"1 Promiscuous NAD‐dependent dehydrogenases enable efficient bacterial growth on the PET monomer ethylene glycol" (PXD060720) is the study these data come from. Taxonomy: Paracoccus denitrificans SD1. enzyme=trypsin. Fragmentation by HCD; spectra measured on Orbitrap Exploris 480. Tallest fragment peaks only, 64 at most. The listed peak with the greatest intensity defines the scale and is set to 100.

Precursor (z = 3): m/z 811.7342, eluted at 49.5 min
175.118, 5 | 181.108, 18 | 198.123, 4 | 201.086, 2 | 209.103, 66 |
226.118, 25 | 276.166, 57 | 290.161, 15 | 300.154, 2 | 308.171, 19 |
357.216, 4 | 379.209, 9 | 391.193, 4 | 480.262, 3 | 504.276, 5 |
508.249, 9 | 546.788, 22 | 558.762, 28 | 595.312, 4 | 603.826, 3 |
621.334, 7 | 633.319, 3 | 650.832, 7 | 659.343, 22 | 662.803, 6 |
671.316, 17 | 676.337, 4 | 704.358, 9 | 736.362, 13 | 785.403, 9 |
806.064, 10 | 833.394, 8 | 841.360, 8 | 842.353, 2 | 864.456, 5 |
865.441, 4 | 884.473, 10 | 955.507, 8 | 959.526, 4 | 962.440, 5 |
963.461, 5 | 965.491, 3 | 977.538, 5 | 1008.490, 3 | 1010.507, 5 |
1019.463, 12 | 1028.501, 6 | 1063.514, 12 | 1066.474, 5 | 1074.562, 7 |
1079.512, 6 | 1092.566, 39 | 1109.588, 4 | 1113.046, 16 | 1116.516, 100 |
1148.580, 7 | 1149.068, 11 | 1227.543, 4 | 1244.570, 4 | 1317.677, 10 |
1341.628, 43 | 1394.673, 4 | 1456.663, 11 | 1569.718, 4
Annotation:
y1 +R 175.118
y2 +T 276.166
y3 +D 391.193
y4 +L 504.276
y5 +E 633.319
y6 +A 704.358
y7 +E 833.394
y8 +E 962.440
y9 +G 1019.463
y10 +P 1116.516
y10^2+ 558.762
y11 +Q 1244.570
y12 +P 1341.628
y12^2+ 671.316
y13 +D 1456.663
y14 +L 1569.718
y19^2+ 1063.514
y20^2+ +V 1113.046
y21^2+ +A 1148.580
b2 +HA 209.103
b3 +V 308.171
b4 +A 379.209
b5 +E 508.249
b6 +L 621.334
b7 +D 736.362
b8 +K 864.456
b9 +L 977.538
b10 +D 1092.566
b10^2+ 546.788
b11^2+ +P 595.312
b12 +Q 1317.677
b12^2+ 659.343
b20^2+ 1079.512
y11-NH3 1227.543
y12-NH3^2+ 662.803
b3-H2O 290.161
b9-H2O 959.526
b9-H2O^2+ 480.262
b10-H2O 1074.562
b12-NH3^2+ 650.832
a2 181.108
p-NH3^3+ 806.064
PQ-CO internal 198.123
AE internal 201.086
PQ internal 226.118
VAE internal 300.154
Suggested sequence: HAVAELDKLDPQPGEEAELDTR - 99%
Modified residues: none
Source protein: DNA repair protein RecN (Pden_4484, A1BAK4)
Location: 190-211
Observed mass: 2432.181 Da
Residues the ladder does not order: none